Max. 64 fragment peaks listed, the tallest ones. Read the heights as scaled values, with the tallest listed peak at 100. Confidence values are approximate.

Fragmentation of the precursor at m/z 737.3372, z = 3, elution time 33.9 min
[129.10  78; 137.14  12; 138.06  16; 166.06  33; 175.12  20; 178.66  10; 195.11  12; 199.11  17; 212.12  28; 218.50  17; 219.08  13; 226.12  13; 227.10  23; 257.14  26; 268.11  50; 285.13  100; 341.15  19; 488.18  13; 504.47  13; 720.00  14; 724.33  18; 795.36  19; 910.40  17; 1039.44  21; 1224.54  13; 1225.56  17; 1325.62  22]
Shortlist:
1. FHPENM(ox)ITGKEDASNNYAR: 90%
Formula: C93H140N28O33S; Theoretical neutral mass: 2208.9858 Da; Precursor mass error: +1.8 ppm; Precursor neutral mass: 2208.990 Da; Termini: one end was not made by the enzyme
Identified fragments: 175.12 [y1]; 724.33 [y6]; 795.36 [y7]; 910.40 [y8]; 1039.44 [y9]; 1224.54 [y11]; 1325.62 [y12]; 285.13 [b2]; 257.14 [a2]; 341.15 [PEN internal]

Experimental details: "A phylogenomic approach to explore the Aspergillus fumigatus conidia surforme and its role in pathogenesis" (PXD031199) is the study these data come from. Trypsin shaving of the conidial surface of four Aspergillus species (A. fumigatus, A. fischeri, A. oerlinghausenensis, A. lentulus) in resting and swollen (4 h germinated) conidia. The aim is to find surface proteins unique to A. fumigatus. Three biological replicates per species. Sample details: material: conidial surface peptides (trypsin shaving); medium: potato dextrose agar. The protein sample was treated with trypsin for digestion. The instrument used was Q Exactive HF.